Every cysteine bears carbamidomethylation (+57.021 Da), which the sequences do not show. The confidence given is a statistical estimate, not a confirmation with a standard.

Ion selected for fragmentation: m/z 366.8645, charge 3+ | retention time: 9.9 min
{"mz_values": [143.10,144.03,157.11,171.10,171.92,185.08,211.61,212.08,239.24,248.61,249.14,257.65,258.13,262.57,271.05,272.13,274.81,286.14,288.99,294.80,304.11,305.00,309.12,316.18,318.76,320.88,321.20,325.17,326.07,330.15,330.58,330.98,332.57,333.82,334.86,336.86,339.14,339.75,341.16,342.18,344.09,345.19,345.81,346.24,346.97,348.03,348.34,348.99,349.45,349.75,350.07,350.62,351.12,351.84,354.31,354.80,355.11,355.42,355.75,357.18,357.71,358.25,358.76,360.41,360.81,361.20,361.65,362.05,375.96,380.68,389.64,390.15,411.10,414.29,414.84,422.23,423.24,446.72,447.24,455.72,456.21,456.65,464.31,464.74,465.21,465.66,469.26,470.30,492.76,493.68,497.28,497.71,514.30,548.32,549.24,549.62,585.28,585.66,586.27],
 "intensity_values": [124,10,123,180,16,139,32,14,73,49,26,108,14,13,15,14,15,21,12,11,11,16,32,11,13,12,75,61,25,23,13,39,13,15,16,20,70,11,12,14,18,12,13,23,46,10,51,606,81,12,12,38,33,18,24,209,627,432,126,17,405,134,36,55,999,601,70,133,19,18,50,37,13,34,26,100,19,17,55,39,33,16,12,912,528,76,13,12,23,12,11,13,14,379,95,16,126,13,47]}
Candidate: LGLDDALEPR, 0.80; or another sequence or form, 0.20
Assignments:
143.10	a2
157.11	y1-H2O
171.10	b2
257.65	b5²⁺ or y4²⁺
360.81	precursor-H2O³⁺
464.74	y8²⁺
585.28	y5 or b6

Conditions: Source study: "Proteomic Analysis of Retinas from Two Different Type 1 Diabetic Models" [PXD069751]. The specimen is from Mus musculus. The proteins were cleaved with trypsin. Tandem mass spectra were obtained on Orbitrap Eclipse by means of CID fragmentation. Fragment masses are of low resolution, good to about 0.5 m/z.